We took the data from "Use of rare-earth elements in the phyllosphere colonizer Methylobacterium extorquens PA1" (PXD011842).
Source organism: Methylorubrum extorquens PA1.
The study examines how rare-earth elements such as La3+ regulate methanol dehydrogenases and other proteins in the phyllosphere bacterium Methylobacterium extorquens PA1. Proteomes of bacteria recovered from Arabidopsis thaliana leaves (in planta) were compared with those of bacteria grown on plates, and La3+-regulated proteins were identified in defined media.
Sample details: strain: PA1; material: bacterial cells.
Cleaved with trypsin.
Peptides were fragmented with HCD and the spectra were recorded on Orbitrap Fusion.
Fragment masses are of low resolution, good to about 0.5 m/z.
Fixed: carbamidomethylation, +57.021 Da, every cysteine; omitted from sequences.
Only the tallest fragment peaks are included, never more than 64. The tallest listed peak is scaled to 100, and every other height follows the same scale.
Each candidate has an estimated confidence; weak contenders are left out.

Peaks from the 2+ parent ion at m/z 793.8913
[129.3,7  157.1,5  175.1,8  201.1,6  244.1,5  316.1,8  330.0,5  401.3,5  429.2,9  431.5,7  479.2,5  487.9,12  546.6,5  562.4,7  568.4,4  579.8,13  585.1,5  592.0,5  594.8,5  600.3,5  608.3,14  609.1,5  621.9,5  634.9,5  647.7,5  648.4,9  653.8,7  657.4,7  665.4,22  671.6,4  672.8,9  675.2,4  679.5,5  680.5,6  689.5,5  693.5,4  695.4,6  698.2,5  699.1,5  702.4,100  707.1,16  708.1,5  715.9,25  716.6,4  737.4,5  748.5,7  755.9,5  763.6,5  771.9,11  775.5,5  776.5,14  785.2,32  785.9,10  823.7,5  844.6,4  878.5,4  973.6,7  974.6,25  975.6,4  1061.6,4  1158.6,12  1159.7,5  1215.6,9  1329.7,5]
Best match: GVTNGPSPEWMQKR (99%)
Modifications: none | Theoretical neutral mass: 1585.7671 Da | Precursor mass error: +0.6 ppm | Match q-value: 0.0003 | Order taken from the database: G1-V2, P8-E9, M11-K13
Peak labels:
175.1,y1
562.4,y4
748.5,y5
974.6,y7
487.9,y7 2+
1061.6,y8
1158.6,y9
579.8,y9 2+
1215.6,y10
608.3,y10 2+
1329.7,y11
665.4,y11 2+
715.9,y12 2+
429.2,b5
401.3,a5
707.1,b13 2+ or y12-H2O 2+
785.2,prec-H2O 2+
975.6,y7 13C
1159.7,y9 13C